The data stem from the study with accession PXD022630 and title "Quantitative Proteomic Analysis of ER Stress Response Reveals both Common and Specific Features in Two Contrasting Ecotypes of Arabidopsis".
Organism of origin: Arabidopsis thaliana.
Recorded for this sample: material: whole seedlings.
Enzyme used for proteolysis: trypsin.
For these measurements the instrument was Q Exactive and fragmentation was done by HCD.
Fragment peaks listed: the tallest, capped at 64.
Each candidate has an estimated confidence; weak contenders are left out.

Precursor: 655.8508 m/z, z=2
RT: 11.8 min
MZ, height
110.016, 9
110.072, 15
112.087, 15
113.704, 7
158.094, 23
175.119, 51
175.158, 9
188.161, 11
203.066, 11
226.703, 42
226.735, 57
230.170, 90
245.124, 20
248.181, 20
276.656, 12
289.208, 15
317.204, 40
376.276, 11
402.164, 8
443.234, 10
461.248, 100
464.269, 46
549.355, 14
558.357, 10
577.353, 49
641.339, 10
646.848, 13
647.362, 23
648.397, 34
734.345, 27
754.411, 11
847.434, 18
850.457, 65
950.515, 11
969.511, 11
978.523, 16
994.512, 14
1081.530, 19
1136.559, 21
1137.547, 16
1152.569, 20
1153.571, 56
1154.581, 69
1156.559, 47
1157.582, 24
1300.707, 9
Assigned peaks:
mz,ion
461.248,y4
230.170,tag ion
850.457,b6
175.119,y1
577.353,b3
464.269,b2
317.204,b1
648.397,b4
734.345,y7
158.094,y1-17
1136.559,b9
245.124,y2-17
847.434,y8
978.523,b7
1137.547,b9 13C
112.087,imm R-17
289.208,a1
549.355,a3
994.512,y9
646.848,prec-18(2+)
950.515,a7
203.066,SD internal
443.234,y4-18
402.164,ASDQ internal
Top hit: [TMT6plex]-SFIASDQASR, probable, 90%
Modified residues: a TMT 6/10/11-plex tag on the N-terminus
Theoretical neutral mass: 1309.6829 Da
Precursor mass error: +3.1 ppm
Intensity explained: 59%
Cleavages seen: 7 of 9
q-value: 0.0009
Neutral mass: 1309.687 Da